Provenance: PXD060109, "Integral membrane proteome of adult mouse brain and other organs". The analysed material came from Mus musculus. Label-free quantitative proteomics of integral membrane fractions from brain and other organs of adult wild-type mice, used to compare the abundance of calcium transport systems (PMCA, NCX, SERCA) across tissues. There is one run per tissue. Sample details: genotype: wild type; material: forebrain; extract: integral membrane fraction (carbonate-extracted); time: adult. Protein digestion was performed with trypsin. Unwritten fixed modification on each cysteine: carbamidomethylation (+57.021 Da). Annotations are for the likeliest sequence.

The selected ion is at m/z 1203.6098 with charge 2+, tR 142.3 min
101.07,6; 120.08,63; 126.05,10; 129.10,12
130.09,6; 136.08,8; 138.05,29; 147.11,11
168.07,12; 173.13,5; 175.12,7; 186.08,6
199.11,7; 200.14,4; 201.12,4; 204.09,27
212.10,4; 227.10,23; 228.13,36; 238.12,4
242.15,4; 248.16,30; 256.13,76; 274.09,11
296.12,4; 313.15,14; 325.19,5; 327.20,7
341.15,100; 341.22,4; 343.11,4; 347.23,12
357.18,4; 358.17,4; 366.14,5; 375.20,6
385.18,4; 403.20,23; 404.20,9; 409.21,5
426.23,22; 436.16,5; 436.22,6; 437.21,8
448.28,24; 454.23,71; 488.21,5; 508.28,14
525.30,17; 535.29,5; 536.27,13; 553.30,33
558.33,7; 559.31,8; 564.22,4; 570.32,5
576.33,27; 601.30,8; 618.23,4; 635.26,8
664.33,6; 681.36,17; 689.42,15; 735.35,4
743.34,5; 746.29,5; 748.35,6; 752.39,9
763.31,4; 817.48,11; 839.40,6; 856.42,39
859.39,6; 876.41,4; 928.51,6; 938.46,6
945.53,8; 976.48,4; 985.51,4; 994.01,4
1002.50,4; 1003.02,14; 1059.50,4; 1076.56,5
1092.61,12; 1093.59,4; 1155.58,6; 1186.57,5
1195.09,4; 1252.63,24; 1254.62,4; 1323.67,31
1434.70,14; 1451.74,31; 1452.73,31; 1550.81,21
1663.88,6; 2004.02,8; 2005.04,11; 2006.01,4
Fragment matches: imm. Q (101.07); imm. F (120.08); y1-H2O (129.10); y1-NH3 (130.09); y1 (147.11); internal TV-CO (173.13); internal PE-CO (199.11); internal TV (201.12); internal PE (227.10); a2 (228.13); b2-H2O (238.12); internal QI (242.15); y2 (248.16); b2 (256.13); internal NLV (327.20); internal PEN (341.15); internal LVQ (341.22); y3 (347.23); a3 (375.20); b3 (403.20); internal FQQ (404.20); y4 (448.28); internal PENL (454.23); internal FPEN (488.21); internal PENLV (553.30); y5-H2O (558.33); y5-NH3 (559.31); y5 (576.33); internal PENLVQ (681.36); y6 (689.42); b6 (743.34); y7 (817.48); b7-NH3 (839.40); b7 (856.42); y8-NH3 (928.51); b8-NH3 (938.46); y8 (945.53); y17-NH3++ (994.01); y17++ (1002.50); y9 (1092.61); precursor-NH3++ (1195.09); y10 (1252.63); y11 (1323.67); y12-NH3 (1434.70); y12 (1451.74); y12 M+1 (1452.73); y13 (1550.81); y14 (1663.88); y17 (2004.02); y17 M+1 (2005.04)
Suggested sequence: (+27.99)-NLFPENLVQACFQQIQTVTK [likely]
Observed mass: 2405.205 Da